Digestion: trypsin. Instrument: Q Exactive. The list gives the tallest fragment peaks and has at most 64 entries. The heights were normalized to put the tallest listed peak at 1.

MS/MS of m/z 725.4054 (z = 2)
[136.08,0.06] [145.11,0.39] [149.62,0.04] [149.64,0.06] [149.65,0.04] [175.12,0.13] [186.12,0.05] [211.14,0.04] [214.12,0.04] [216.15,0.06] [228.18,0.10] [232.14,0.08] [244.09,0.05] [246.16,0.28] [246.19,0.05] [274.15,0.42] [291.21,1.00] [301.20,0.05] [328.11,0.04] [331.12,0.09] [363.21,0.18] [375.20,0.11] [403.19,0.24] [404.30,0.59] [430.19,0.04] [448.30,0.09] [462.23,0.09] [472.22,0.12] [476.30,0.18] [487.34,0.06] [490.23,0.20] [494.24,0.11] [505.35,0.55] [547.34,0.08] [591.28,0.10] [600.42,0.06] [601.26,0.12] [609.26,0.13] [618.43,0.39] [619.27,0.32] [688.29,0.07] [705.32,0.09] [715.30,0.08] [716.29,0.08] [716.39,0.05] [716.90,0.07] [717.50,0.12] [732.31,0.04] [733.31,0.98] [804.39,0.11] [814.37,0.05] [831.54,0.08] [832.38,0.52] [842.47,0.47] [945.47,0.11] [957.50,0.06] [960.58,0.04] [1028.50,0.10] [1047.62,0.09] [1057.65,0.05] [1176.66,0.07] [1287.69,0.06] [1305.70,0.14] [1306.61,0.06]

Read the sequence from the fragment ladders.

With m/z 725.4054 and charge 2+, the precursor has a neutral mass of 1448.796 Da.

Start at 19.018 (water plus a proton) and follow the y series from the C-terminus:
y1 291.21: +272.19 = K(+144.10)
y2 404.30: +113.09 = L/I
y3 505.35: +101.05 = T
y4 618.43: +113.08 = L/I
y5 717.50: +99.07 = V
y6 831.54: +114.04 = N
y7 960.58: +129.04 = E
y8 1047.62: +87.04 = S
y9 1176.66: +129.04 = E
Final y -> MH+: 273.14 = E with the terminal +144.10

The b series goes from the N-terminus, and its starting value is a proton (1.007):
b1 274.15: +273.14 = E with the terminal +144.10
b2 403.19: +129.04 = E
b3 490.23: +87.04 = S
b4 619.27: +129.04 = E
b5 733.31: +114.04 = N
b6 832.38: +99.07 = V
b7 945.47: +113.09 = L/I
Going from the last b ion to the whole peptide (MH+ minus water): 486.32 = residues left unassigned

The matched sequence, (+144.10)-EESENVLTLK(+144.10), has a theoretical mass of 1448.797 Da. The steps do not tell L from I, so the letters chosen there are not shown by the ladders.

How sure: 0.99
Peak assignments: 145.11 -> cleaved tag; 186.12 -> internal NV-CO; 214.12 -> internal NV; 244.09 -> internal EN; 246.16 -> a1+; 274.15 -> b1+; 291.21 -> y1+; 331.12 -> internal SEN; 375.20 -> a2+; 403.19 -> b2+; 404.30 -> y2+; 430.19 -> internal SENV; 462.23 -> a3+; 472.22 -> b3-H2O+; 487.34 -> y3-H2O+; 490.23 -> b3+; 505.35 -> y3+; 591.28 -> a4+; 600.42 -> y4-H2O+; 601.26 -> b4-H2O+; 618.43 -> y4+; 619.27 -> b4+; 705.32 -> a5+; 715.30 -> b5-H2O+; 716.29 -> b5-NH3+; 716.90 -> prec-NH3++; 717.50 -> y5+; 733.31 -> b5+; 804.39 -> a6+; 814.37 -> b6-H2O+; 831.54 -> y6+; 832.38 -> b6+; 945.47 -> b7+; 960.58 -> y7+; 1028.50 -> b8-H2O+; 1047.62 -> y8+; 1176.66 -> y9+